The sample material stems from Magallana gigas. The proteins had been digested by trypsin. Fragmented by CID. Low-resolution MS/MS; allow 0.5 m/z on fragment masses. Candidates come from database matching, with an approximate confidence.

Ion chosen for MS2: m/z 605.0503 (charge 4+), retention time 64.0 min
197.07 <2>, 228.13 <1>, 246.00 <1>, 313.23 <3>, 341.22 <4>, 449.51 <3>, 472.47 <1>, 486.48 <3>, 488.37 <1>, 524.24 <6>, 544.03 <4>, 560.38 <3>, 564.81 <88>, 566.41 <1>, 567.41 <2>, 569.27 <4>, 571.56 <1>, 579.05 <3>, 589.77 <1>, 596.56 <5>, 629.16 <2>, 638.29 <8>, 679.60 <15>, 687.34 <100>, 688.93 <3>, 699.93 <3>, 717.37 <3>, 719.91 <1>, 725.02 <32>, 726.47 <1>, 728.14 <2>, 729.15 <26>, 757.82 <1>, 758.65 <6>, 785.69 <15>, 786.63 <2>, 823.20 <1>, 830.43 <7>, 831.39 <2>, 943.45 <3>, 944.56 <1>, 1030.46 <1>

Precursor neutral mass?
Subtract 1.00728 from the m/z and multiply the result by 4: 2416.172 Da.

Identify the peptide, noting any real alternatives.
SGTIFDNILVTDDEKHAEEVGK, probability 99%

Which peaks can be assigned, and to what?
y8 2+ at 449.51; y12 2+ at 679.60; y13 2+ at 729.15; y13 3+ at 486.48; y14 2+ at 785.69; y14 3+ at 524.24; y19 3+ at 725.02; y20 3+ at 758.65; b4-H2O at 341.22; b7-H2O at 717.37; b8-H2O at 830.43; b9-H2O at 943.45; y18 3+ or b13-H2O 2+ at 687.34; b9-H2O isotope at 944.56

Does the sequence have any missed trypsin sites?
The count is 1, after K15.